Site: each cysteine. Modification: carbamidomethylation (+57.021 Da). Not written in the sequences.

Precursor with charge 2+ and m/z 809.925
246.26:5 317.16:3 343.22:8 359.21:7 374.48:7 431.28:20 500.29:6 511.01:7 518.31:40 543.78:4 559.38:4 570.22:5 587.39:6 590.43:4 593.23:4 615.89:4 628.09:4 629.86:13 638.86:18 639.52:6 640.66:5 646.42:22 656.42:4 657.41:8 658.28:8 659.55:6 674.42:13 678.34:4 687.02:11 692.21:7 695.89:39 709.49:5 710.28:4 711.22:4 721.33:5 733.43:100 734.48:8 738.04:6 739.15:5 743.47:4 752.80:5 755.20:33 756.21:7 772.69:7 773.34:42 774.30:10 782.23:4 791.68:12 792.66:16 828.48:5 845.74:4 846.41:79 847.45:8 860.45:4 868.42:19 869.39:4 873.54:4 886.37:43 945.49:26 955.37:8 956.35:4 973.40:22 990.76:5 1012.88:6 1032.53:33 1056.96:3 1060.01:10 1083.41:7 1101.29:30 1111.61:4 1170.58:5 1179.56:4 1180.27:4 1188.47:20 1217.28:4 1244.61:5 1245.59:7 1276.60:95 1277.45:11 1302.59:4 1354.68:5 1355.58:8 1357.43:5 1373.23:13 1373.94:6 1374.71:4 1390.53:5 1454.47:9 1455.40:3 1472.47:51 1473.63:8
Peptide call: DINPFSVLSQSGGAVK, near certain
Calculated monoisotopic mass: 1617.8362 Da
Backbone bonds with an ion: 14 of 15
Neutral mass: 1617.835 Da
Residues the ladder does not order: D1-I2
Peaks accounted for: y2 (246.26); y3 (317.16); b3 (343.22); y5 (431.28); y6-H2O (500.29); y6 (518.31); a5 (559.38); b5-NH3 (570.22); b5 (587.39); y12 2+ (590.43); y13-H2O 2+ (629.86); y13 2+ (638.86); y7 (646.42); b6-NH3 (657.41); b6 (674.42); y14-H2O 2+ (687.02); y14 2+ (695.89); y8 (733.43); y8 isotope (734.48); b7-H2O (755.20); b7 (773.34); b7 isotope (774.30); y9-H2O (828.48); y9 (846.41); y9 isotope (847.45); b8-H2O (868.42); b8 (886.37); y10 (945.49); b9-H2O (955.37); b9 (973.40); y11 (1032.53); b10-H2O (1083.41); b10 (1101.29); b11-H2O (1170.58); y12 (1179.56); b11 (1188.47); b12 (1245.59); y13 (1276.60); y13 isotope (1277.45); b13 (1302.59); b14-H2O (1355.58); b15 (1472.47); b15 isotope (1473.63)

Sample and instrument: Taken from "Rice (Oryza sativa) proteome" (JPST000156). Organism(s): Oryza sativa. Experimental condition: material: undifferentiated cultured cells; extract: tryptic digest. Digestion protease: trypsin. Measurements were performed with LTQ Orbitrap as the instrument. Fragment tolerance: 0.5 m/z.